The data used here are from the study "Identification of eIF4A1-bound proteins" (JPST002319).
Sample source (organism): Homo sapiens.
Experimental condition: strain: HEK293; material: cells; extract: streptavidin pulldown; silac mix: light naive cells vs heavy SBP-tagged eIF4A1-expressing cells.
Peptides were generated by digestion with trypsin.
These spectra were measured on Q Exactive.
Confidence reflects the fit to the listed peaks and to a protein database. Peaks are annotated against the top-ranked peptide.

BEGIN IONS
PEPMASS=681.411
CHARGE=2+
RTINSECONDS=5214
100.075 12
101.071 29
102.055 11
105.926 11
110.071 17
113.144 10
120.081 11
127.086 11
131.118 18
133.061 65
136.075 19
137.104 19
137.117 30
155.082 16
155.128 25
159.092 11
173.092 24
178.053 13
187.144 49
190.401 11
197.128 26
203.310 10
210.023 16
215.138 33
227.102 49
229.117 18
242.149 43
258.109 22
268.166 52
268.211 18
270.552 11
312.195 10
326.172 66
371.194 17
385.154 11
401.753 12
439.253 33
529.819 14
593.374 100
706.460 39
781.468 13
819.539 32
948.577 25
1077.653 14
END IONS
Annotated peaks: 155.128 y1; 268.211 y2; 593.374 y5; 706.460 y6; 819.539 y7; 948.577 y8; 173.092 b2; 137.117 y1-H2O; 529.819 y9-H2O^2; 155.082 b2-H2O; 268.166 b3-H2O; 326.172 internal-PEV; 371.194 internal-LQE; 439.253 internal-LPEV; 101.071 immonium Q; 102.055 immonium E
Candidates: {"ATLQEILPEVLK(+8.01)": 0.99}
PTMs: a heavy SILAC label on K12
Formula: C56[13C]6H108N12[15N]2O19
Calculated monoisotopic mass: 1360.8057 Da
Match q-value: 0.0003
Protein's organism: Homo sapiens
Residues the ladder does not order: A1-T2, L3-Q4, P8-V10